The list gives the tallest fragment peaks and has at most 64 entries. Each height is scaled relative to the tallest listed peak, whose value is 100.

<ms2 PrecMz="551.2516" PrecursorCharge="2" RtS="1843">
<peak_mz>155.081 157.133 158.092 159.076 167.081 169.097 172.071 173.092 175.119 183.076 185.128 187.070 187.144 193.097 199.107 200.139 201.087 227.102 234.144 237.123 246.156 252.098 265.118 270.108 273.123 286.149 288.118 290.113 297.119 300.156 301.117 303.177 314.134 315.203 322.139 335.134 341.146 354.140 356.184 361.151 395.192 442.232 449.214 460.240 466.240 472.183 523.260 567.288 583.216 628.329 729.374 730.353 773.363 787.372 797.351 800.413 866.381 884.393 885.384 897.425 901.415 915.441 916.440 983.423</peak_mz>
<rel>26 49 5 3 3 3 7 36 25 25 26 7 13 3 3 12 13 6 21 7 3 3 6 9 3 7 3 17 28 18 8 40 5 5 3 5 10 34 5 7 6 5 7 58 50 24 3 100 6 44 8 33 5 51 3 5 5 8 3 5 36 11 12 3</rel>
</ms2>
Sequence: EANGYTYGAR (near certain, 99%)
Modifications: none
Share of listed intensity explained: 53%
Precursor neutral mass: 1100.489 Da
Peak annotations: 567.288 (y5) | 787.372 (y7) | 466.240 (y4) | 303.177 (y3) | 173.092 (a2) | 901.415 (y8) | 354.140 (b4-H2O) | 730.353 (y6) | 297.119 (b3-H2O) | 175.119 (y1) | 183.076 (b2-H2O) | 201.087 (b2) | 884.393 (y8-NH3) | 172.071 (int NG) | 237.123 (int YT-CO) | 449.214 (y4-NH3) | 286.149 (y3-NH3) | 265.118 (int YT) | 158.092 (y1-NH3) | 335.134 (int NGY) | 322.139 (int GYT) | 246.156 (y2)

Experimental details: Peptides were produced with trypsin as the protease. The peptides were measured on Q Exactive.